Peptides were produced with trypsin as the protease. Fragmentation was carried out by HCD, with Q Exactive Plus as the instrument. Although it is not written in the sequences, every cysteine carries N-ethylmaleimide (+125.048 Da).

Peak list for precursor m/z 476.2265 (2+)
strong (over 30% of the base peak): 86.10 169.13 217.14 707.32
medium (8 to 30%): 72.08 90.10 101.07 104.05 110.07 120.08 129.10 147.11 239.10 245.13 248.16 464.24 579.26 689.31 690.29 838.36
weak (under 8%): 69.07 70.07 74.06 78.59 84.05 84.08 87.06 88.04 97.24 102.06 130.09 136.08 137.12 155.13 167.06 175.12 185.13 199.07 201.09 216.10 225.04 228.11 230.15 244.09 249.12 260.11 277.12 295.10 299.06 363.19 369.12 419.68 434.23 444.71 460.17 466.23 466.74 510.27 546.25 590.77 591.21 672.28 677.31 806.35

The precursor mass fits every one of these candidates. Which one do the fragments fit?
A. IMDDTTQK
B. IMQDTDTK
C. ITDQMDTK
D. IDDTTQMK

B.

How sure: 0.99
Matched peaks:
T immonium: 74.06
Q-NH3 immonium: 84.05
K-NH3 immonium: 84.08
L/I immonium: 86.10
D immonium: 88.04
Q immonium: 101.07
M immonium: 104.05
y1-H2O: 129.10
y1-NH3: 130.09
y1: 147.11
QD-CO internal: 216.10
a2: 217.14
y2-H2O: 230.15
QD internal: 244.09
b2: 245.13
y2: 248.16
MQ internal: 260.11
y3: 363.19
y7 2+: 419.68
QDTD internal: 460.17
y4: 464.24
y5: 579.26
y6-H2O: 689.31
y6-NH3: 690.29
y6: 707.32
y7: 838.36